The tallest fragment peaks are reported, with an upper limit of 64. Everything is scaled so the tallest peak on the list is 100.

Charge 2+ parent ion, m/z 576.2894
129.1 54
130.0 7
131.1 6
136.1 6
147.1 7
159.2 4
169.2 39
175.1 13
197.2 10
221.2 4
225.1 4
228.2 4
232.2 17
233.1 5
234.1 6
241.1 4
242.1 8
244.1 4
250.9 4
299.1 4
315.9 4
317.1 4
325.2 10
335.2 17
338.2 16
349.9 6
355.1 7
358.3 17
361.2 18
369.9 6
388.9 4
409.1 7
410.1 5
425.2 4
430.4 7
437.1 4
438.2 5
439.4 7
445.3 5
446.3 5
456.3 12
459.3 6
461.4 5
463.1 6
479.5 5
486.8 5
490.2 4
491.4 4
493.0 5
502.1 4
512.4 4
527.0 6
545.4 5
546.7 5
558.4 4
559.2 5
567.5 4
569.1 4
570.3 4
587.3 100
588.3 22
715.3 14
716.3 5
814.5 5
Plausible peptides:
1. (-nh3)-QEPVKPEEGR, 99%
Mods: ammonia loss on the N-terminus
Molecular formula: C49H78N14O18
Mass error: +2.1 ppm
Bond coverage: 8 of 9
Measured neutral mass: 1150.564 Da
Stretches of unproven order: Q1-E2
Peak labels:
129.1 54 none
130.0 7 none
131.1 6 none
136.1 6 none
147.1 7 none
159.2 4 none
169.2 39 none
175.1 13 y1
197.2 10 none
221.2 4 none
225.1 4 none
228.2 4 none
232.2 17 y2
233.1 5 none
234.1 6 none
241.1 4 b2
242.1 8 none
244.1 4 none
250.9 4 none
299.1 4 none
315.9 4 none
317.1 4 none
325.2 10 none
335.2 17 none
338.2 16 b3
349.9 6 none
355.1 7 none
358.3 17 y6 2+
361.2 18 y3
369.9 6 none
388.9 4 none
409.1 7 a4
410.1 5 none
425.2 4 none
430.4 7 none
437.1 4 none
438.2 5 none
439.4 7 none
445.3 5 none
446.3 5 none
456.3 12 y8 2+
459.3 6 none
461.4 5 none
463.1 6 none
479.5 5 none
486.8 5 none
490.2 4 y4
491.4 4 none
493.0 5 none
502.1 4 none
512.4 4 none
527.0 6 none
545.4 5 none
546.7 5 none
558.4 4 none
559.2 5 none
567.5 4 none
569.1 4 none
570.3 4 none
587.3 100 y5
588.3 22 y5 iso1
715.3 14 y6
716.3 5 y6 iso1
814.5 5 y7

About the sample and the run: Organism: Mus musculus. Measurements were performed with Orbitrap Fusion Lumos as the instrument. Fragment masses are of low resolution, good to about 0.5 m/z.